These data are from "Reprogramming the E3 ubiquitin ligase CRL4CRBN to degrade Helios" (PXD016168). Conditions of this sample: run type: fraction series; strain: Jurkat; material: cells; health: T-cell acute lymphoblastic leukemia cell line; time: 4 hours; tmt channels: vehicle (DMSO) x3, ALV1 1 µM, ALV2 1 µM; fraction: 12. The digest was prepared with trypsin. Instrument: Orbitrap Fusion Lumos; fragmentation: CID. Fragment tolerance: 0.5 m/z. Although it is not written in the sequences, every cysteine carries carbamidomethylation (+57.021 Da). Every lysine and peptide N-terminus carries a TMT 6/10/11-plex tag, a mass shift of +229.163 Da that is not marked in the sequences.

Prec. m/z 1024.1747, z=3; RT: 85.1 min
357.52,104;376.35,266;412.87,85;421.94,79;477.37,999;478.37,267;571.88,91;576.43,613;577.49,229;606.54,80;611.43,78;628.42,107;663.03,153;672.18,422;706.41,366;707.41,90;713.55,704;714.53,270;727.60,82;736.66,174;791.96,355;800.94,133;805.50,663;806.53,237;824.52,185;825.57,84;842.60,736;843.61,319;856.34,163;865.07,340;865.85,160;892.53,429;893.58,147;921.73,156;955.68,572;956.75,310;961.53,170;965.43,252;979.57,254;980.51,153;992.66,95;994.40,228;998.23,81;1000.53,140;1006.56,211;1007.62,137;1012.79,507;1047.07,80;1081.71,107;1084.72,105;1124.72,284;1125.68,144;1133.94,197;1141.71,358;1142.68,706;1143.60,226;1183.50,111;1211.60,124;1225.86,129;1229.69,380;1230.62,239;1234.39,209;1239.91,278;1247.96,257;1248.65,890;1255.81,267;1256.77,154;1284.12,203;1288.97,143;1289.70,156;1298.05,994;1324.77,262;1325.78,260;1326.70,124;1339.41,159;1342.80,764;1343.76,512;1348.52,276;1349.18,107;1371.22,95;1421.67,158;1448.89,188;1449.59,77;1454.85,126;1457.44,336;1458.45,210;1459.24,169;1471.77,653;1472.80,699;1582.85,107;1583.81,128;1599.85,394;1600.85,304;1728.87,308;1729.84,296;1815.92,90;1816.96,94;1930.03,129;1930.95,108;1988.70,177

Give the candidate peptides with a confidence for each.
TCSQVSSYSLEQESNGEIEHVTK
Match confidence: near certain

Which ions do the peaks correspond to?
y1+ 376.35
y2+ 477.37
y3+ 576.43
y4+ 713.55
y4++ 357.52
y5+ 842.60
y5++ 421.94
y6+ 955.68
y7+ 1084.72
y8+ 1141.71
y9+ 1255.81
y9++ 628.42
y10+ 1342.80
y14++ 921.73
y18++ 1133.94
y19++ 1183.50
b4+ 706.41
b5+ 805.50
b6+ 892.53
b7+ 979.57
b8+ 1142.68
b9+ 1229.69
b14+ 1815.92
b15+ 1930.03
b21++ 1298.05
b22++ 1348.52
y5-H2O+ 824.52
b7-H2O+ 961.53
b9-H2O+ 1211.60
b22-H2O++ 1339.41
y10++ or b10++ 672.18
y11++ or b11++ 736.66
y13++ or b13++ 865.07
b15++ or y15++ 965.43
y8-NH3+ or y18-H2O++ 1124.72
b10-H2O+ or y10-H2O+ 1324.77
b11+ or y11+ 1471.77
y12-NH3+ or b12-NH3+ 1582.85
b12+ or y12+ 1599.85
b13+ or y13+ 1728.87
y2+ isotope 478.37
y3+ isotope 577.49
b4+ isotope 707.41
y4+ isotope 714.53
b5+ isotope 806.53
y5+ isotope 843.61
b6+ isotope 893.58
y6+ isotope 956.75
b7+ isotope 980.51
b8+ isotope 1143.60
b9+ isotope 1230.62
y9+ isotope 1256.77
y10+ isotope 1343.76
b14+ isotope 1816.96
b15+ isotope 1930.95

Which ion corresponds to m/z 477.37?
What appears at m/z 477.37 is y2+, namely the last 2 residues (TK), charge 1+.

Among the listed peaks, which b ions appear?
b4, b5, b6, b7, b8, b9, b14, b15, b21 and b22.